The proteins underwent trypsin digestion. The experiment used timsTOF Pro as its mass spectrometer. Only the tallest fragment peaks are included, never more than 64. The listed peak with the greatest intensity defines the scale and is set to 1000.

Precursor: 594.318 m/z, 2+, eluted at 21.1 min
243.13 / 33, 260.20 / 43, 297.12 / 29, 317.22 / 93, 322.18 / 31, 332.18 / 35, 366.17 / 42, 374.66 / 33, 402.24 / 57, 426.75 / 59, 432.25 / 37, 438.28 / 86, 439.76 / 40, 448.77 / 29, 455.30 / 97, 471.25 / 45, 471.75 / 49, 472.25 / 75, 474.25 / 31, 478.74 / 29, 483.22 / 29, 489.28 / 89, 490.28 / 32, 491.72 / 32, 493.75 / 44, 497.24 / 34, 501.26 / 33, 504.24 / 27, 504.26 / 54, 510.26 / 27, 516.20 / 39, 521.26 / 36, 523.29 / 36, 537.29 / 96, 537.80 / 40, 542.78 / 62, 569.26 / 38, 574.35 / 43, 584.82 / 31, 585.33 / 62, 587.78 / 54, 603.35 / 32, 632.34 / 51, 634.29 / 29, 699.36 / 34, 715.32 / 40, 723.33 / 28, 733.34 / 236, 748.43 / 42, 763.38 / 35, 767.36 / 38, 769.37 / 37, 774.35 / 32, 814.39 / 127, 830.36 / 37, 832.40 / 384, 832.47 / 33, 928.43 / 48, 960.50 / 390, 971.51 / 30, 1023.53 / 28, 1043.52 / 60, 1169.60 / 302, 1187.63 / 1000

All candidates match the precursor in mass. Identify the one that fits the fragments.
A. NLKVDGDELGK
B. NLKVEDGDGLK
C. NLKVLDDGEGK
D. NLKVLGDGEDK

B = NLKVEDGDGLK. Matched fragment ions of the b and y series: 7 for A, 11 for B, 6 for C and 6 for D.

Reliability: firm, 99%
Peak assignments:
y2	260.20
y3	317.22
y4	432.25
y7	733.34
y8	832.40
y9	960.50
y10++	537.29
b4	455.30
b6	699.36
b9	928.43
b10++	521.26
y5-NH3	472.25
y7-H2O	715.32
y8-H2O	814.39
y9-H2O++	471.75
b4-NH3	438.28
b10-H2O	1023.53
precursor	1187.63